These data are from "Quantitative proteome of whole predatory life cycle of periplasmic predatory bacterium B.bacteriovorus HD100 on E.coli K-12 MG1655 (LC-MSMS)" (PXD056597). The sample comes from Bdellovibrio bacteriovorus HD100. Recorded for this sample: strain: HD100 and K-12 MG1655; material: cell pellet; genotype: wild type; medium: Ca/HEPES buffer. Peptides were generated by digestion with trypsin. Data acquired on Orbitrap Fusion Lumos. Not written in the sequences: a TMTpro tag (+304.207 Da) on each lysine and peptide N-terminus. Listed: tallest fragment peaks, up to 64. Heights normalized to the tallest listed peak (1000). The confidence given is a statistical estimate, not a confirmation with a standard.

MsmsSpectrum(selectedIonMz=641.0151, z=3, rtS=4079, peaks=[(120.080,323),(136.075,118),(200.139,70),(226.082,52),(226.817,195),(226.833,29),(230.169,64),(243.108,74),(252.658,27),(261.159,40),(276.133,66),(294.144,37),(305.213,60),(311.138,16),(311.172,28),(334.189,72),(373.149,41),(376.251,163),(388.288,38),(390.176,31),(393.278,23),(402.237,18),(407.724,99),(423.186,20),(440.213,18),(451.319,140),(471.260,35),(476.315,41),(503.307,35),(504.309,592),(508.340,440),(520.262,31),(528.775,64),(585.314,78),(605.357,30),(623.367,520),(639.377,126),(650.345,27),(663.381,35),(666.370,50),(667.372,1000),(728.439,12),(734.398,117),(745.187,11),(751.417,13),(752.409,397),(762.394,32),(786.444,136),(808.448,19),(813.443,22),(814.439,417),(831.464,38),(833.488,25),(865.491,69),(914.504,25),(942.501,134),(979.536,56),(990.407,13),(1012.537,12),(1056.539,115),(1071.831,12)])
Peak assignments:
- y1 +K, 451.32
- y2 +G, 508.34
- y3 +D, 623.37
- y4 +E, 752.41
- y5 +L, 865.49
- y6 +N, 979.54
- b1 +A, 376.25
- b2 +Q, 504.31
- b3 +Y, 667.37
- b4 +F, 814.44
- b5 +Q, 942.50
- b6 +N, 1056.54
- y3-H2O, 605.36
- y4-H2O, 734.40
- b3-NH3, 650.35
- a2, 476.32
- a3, 639.38
- a4, 786.44
- a5, 914.50
- int. QN, 243.11
- int. FQ, 276.13
- int. YF, 311.14
- int. FQN, 390.18
- immonium F, 120.08
- immonium Y, 136.08
- cleaved tag, 305.21
ID: AQYFQNLEDGK
ID confidence: 0.99
Next best: none close
Formula: C74[13C]14H135N17[15N]4O26
Precursor error: -0.2 ppm
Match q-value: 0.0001
Protein's organism: Bdellovibrio bacteriovorus
Precursor neutral mass: 1920.023 Da
Order taken from the database: none